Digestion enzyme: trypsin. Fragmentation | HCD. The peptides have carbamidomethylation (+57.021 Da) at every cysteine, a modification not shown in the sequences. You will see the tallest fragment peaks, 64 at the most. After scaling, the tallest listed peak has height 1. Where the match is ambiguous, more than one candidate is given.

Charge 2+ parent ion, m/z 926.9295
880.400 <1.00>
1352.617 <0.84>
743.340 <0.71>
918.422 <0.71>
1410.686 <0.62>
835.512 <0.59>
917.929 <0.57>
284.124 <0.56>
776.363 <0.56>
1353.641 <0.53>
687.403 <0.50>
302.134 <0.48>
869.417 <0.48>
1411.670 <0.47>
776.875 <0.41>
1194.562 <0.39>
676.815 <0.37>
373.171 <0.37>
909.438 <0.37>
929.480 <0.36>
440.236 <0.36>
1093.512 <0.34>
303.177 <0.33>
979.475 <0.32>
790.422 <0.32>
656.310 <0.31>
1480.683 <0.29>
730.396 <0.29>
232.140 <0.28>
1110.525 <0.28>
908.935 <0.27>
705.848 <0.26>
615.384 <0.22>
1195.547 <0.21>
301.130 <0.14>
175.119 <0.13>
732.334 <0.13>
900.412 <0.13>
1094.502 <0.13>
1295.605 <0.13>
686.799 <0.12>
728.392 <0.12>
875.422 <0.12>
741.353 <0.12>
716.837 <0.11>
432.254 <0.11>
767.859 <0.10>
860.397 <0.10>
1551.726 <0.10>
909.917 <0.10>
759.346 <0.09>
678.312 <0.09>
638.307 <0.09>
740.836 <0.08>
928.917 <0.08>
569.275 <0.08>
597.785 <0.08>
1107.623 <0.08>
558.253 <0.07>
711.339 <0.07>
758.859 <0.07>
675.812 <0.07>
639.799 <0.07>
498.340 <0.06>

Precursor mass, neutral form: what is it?
M = (m/z − 1.00728) × 2 = 1851.844 Da.

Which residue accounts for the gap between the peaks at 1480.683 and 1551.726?
They sit 71.043 apart, and that matches alanine (A) (residue mass 71.037).

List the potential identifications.
DSVAQGTTNVHSSEHAGR (0.99)

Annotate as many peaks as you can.
175.119 y1+; 232.140 y2+; 284.124 b3-H2O+; 302.134 b3+; 303.177 y3+; 373.171 b4+; 440.236 y4+; 558.253 b6+; 569.275 y5+; 597.785 y11++; 638.307 y6-H2O+; 639.799 y12-NH3++; 656.310 y6+; 676.815 y13++; 732.334 y14-NH3++; 740.836 y14++; 743.340 y7+; 767.859 y15-NH3++; 776.363 y15++; 869.417 y17++; 880.400 y8+; 917.929 prec-H2O++; 918.422 prec-NH3++; 979.475 y9+; 1093.512 y10+; 1110.525 b11+; 1194.562 y11+; 1295.605 y12+; 1352.617 y13+; 1480.683 y14+; 1551.726 y15+

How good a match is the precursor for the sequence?
Using the theoretical m/z of 926.9303, one obtains an error of -0.8 ppm.

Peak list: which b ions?
b3, b4, b6 and b11.

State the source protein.
Proliferation marker protein Ki-67 (MKI67, P46013), residues 173 to 190.

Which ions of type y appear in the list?
y1, y2, y3, y4, y5, y6, y7, y8, y9, y10, y11, y12, y13, y14, y15 and y17.